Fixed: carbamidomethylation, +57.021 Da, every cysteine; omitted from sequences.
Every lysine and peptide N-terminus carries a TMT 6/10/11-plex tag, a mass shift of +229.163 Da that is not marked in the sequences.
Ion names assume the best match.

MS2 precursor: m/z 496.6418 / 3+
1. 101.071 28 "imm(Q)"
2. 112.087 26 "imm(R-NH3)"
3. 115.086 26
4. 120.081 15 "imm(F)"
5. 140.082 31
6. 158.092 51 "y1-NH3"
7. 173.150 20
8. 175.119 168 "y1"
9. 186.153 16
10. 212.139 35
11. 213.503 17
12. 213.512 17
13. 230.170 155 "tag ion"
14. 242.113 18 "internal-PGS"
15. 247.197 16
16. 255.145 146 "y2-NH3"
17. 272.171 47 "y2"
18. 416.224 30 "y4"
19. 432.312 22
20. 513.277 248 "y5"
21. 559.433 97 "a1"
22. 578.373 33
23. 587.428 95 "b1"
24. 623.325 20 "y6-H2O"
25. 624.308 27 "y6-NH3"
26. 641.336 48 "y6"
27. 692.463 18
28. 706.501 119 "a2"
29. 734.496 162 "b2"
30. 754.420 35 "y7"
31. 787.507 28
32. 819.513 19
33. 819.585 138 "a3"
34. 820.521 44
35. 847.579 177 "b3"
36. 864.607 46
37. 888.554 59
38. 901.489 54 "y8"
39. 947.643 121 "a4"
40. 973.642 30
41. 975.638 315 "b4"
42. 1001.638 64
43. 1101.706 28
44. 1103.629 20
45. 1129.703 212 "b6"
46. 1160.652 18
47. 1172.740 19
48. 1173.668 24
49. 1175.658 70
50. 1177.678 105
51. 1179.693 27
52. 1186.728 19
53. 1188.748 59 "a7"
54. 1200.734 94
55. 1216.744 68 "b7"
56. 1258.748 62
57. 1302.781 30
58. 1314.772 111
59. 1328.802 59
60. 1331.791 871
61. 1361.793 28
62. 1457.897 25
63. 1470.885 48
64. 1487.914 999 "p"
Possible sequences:
1. KFLQPGSPR (confident)
Mods: only the fixed ones | Molecular formula: C63[13C]8H116N16[15N]2O16 | Calculated mass: 1486.9026 Da | Mass error: +0.7 ppm | Explained intensity: 63% | Precursor neutral mass: 1486.904 Da

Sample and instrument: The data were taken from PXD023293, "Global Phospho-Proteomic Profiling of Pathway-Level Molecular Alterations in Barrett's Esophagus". Sample: Homo sapiens. Experimental condition: material: esophageal biopsy; multiplexed: Barrett's esophagus, paired adjacent normal and non-Barrett's control biopsies. The peptides result from digestion with trypsin. Instrument = Q Exactive HF-X. Processing: isotope clusters collapsed and converted to charge 1; other peaks left as measured.